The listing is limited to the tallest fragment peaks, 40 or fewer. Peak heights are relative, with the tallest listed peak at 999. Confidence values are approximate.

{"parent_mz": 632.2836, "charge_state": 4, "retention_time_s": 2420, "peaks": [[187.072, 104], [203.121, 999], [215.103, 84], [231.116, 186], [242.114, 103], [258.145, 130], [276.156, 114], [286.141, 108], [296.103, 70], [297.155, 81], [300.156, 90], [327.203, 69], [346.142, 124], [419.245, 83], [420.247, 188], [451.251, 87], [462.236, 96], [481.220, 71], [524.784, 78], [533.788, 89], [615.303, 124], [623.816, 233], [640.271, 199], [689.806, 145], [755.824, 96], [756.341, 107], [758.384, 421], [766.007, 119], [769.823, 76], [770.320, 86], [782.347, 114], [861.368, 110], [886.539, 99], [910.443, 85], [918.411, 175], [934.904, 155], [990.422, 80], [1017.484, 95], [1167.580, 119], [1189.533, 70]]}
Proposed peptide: MVDALQFHEEHGDVC(+57.02)PAQWEK
ID confidence: confident
Lower-ranked matches: none close
Calculated mass: 2525.1104 Da
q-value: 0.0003
Order taken from the database: M1-V2, A4-Q6, H8-H11, G12-D13, P16-Q18, E20-K21
Peaks accounted for: 187.072 -> int DA | 203.121 -> a_2 | 215.103 -> int VD | 231.116 -> b_2 | 258.145 -> y_2-H2O | 276.156 -> y_2 | 286.141 -> int VDA | 297.155 -> int PAQ | 300.156 -> int DAL | 346.142 -> b_3 | 462.236 -> y_3 | 758.384 -> y_6 | 766.007 -> y_19³⁺ | 861.368 -> y_14²⁺ | 918.411 -> y_7 | 934.904 -> y_15²⁺ | 990.422 -> y_16-NH3²⁺ | 1017.484 -> y_8 | 1189.533 -> y_10

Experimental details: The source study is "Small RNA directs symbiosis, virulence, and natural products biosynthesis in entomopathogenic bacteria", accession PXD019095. The sample comes from Photorhabdus laumondii. Protease for the digest: trypsin. For these measurements the instrument was Q Exactive.